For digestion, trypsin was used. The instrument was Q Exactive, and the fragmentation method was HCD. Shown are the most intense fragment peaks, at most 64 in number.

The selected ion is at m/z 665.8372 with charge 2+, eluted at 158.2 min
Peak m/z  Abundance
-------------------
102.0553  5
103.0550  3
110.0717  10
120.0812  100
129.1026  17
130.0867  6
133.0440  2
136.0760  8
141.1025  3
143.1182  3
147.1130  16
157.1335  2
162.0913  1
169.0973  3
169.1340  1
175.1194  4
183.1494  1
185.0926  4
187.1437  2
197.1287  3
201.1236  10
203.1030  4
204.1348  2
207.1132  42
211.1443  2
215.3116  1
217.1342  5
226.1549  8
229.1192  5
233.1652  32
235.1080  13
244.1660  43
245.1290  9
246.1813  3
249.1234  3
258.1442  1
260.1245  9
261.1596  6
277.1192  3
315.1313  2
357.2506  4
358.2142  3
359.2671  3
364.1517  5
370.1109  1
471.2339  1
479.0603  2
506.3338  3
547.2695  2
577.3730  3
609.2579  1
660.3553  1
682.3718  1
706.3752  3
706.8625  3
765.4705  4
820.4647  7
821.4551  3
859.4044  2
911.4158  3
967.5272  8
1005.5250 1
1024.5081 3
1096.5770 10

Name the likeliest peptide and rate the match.
1. SFEFNEAFLVK: almost certain

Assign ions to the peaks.
Imm-E (102.0553), Imm-F (120.0812), y1-H2O (129.1026), y1-NH3 (130.0867), y1 (147.1130), a2 (207.1132), int FL-CO (233.1652), b2 (235.1080), y2 (246.1813), int FE-CO (249.1234), int FL (261.1596), int FE (277.1192), int NEA (315.1313), y3 (359.2671), b3 (364.1517), y4 (506.3338), y5 (577.3730), y7 (820.4647), y8 (967.5272), y9 (1096.5770)

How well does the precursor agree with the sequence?
The expected m/z is 665.8375, making the error -0.5 ppm.

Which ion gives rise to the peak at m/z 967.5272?
The signal at m/z 967.5272 corresponds to y8, namely the last 8 residues (FNEAFLVK), charge 1+.